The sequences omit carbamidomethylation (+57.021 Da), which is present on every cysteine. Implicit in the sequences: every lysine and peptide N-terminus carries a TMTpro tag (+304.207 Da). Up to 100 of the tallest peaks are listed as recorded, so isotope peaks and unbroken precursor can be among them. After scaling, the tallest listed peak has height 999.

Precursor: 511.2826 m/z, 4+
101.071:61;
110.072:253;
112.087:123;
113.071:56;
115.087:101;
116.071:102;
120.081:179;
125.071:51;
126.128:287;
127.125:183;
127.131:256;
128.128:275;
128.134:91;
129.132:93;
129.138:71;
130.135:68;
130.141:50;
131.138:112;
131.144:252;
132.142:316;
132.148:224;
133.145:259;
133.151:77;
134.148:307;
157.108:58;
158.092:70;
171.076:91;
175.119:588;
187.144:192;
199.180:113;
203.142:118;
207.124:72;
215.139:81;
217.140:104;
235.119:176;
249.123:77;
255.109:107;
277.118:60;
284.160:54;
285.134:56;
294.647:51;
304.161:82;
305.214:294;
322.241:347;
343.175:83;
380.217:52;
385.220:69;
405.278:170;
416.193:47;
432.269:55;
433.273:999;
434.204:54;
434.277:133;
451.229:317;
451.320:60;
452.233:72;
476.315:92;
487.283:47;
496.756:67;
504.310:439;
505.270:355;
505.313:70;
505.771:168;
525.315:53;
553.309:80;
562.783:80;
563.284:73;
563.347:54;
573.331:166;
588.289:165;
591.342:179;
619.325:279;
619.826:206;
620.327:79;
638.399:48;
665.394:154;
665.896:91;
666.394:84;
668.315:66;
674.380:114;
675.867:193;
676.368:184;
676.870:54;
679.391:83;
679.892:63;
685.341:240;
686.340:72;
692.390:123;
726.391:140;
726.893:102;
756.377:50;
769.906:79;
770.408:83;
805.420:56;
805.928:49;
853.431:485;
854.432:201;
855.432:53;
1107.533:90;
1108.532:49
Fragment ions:
ion	m/z
y1	175.119
y2	304.161
y3	451.229
y4	588.289
y4²⁺	294.647
y5	685.341
y5²⁺	343.175
y6	756.377
y7	853.431
y8²⁺	505.270
y9²⁺	562.783
y10²⁺	619.325
y11²⁺	675.867
y12²⁺	726.391
y13²⁺	769.906
y14²⁺	805.420
b1	433.273
b2	504.310
b3	591.342
b4	692.390
b10²⁺	679.391
y1-H2O	157.108
y1-NH3	158.092
y3-NH3	434.204
y5-NH3	668.315
y8-NH3²⁺	496.756
y9-NH3	1107.533
b2-NH3	487.283
b3-H2O	573.331
b4-H2O	674.380
a1	405.278
a2	476.315
a3	563.347
int TL-CO	187.144
int PH-CO	207.124
int TL	215.139
int PH	235.119
int FE-CO	249.123
int FE	277.118
int HF	285.134
int IDR	385.220
immonium Q	101.071
immonium H	110.072
immonium R-NH3	112.087
immonium F	120.081
tag ion	305.214
reporter ion	126.128
reporter ion	127.125
reporter ion	127.131
reporter ion	128.128
reporter ion	128.134
reporter ion	129.132
reporter ion	129.138
reporter ion	130.135
reporter ion	130.141
reporter ion	131.138
reporter ion	131.144
reporter ion	132.142
reporter ion	132.148
reporter ion	133.145
reporter ion	133.151
reporter ion	134.148
b1+i	434.277
y3+i	452.233
b2+i	505.313
y8²⁺+i	505.771
y9²⁺+i	563.284
y10²⁺+i	619.826
y10²⁺+2i	620.327
y11²⁺+i	676.368
y11²⁺+2i	676.870
b10²⁺+i	679.892
y5+i	686.340
y12²⁺+i	726.893
y13²⁺+i	770.408
y14²⁺+i	805.928
y7+i	854.432
y7+2i	855.432
y9-NH3+i	1108.532
Peptide: QASTLIDRPAPHFER
Certainty: secure
Bond coverage: 14 of 14
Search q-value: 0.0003
From protein: Band 4.1-like protein 2 (EPB41L2, O43491)
Position in protein: 527-541
Neutral mass: 2041.101 Da

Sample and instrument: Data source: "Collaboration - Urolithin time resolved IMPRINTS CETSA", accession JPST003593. Sample organism: Homo sapiens. Time-resolved IMPRINTS-CETSA was used to profile changes in protein thermal stability and abundance in HEK293 cells treated with urolithin. Cells from three biological replicates treated with DMSO or urolithin for 30 min, 2 h, 6 h and 12 h were heated and multiplexed with TMT16 labels, and each multiplex was fractionated before LC-MS. Recorded for this sample: strain: HEK293; material: cells; fraction: 8. The peptides come from proteins digested with trypsin. The spectra come from Q Exactive, and fragmentation was by HCD.